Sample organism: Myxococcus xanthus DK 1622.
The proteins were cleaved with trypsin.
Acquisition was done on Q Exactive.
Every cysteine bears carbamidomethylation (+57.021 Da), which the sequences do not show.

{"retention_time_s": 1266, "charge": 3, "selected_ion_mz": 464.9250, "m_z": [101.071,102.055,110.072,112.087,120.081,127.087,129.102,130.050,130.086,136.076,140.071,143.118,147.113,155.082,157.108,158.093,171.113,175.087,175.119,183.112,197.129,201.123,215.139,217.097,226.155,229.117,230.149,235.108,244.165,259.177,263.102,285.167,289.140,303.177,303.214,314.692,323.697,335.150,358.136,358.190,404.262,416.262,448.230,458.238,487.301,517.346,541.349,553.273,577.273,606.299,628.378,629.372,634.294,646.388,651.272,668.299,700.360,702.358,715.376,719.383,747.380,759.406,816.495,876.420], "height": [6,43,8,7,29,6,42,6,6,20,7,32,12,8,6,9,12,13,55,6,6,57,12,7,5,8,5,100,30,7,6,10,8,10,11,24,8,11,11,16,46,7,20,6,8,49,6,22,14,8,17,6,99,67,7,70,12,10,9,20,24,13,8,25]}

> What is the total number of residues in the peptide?
A total of 11 residues.

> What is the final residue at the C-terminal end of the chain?
R (arginine).

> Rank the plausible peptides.
RQYEGIEITKR [firm, 99%]

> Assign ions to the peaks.
imm. Q at 101.071, imm. E at 102.055, imm. R-NH3 at 112.087, imm. Y at 136.076, int. GI-CO at 143.118, y(1)-H2O at 157.108, y(1)-NH3 at 158.093, int. GI at 171.113, y(1) at 175.119, int. IT-H2O at 197.129, int. IT at 215.139, int. TK at 230.149, y(4)^2 at 259.177, b(2) at 285.167, b(4)^2 at 289.140, y(2) at 303.214, y(5)-H2O^2 at 314.692, y(5)^2 at 323.697, y(3) at 404.262, b(3) at 448.230, y(4) at 517.346, b(4) at 577.273, a(5) at 606.299, y(5)-H2O at 628.378, b(5) at 634.294, y(5) at 646.388, a(6) at 719.383, b(6) at 747.380, y(7) at 816.495, b(7) at 876.420